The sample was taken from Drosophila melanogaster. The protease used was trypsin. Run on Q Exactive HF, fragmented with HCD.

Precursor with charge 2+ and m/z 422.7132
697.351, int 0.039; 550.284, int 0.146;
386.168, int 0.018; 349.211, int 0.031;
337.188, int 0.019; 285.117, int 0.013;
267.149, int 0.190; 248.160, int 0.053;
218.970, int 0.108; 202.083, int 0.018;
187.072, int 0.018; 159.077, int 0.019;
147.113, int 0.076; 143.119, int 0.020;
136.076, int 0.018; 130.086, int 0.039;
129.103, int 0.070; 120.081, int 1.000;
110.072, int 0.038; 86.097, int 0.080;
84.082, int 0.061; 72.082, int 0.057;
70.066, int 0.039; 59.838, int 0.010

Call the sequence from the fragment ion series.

The neutral mass of the precursor (m/z 422.7132, 2+) is 843.412 Da.

Starting from water plus a proton (19.018), the y series reads from the C-terminus:
y1 147.113: +128.095 = K
y2 248.160: +101.047 = T
y3 349.211: +101.051 = T
y5 550.284: +201.073 = a gap that may be N + S (this step gives no order)
y6 697.351: +147.067 = F
Last y ion to whole peptide (MH+): 147.07 = F

Together the steps give FF[201.073 Da]TTK, with each open stretch written as its mass.

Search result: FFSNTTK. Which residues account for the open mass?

SN accounts for the 201.073 gap (calc. 201.075).
Whole peptide: calculated 843.413 Da, measured 843.412.

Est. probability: 0.99
Identified fragments:
147.113	y1
248.160	y2
349.211	y3
550.284	y5
697.351	y6
129.103	y1-18
130.086	y1-17
267.149	a2
202.083	SN internal
84.082	imm. K-17
120.081	imm. F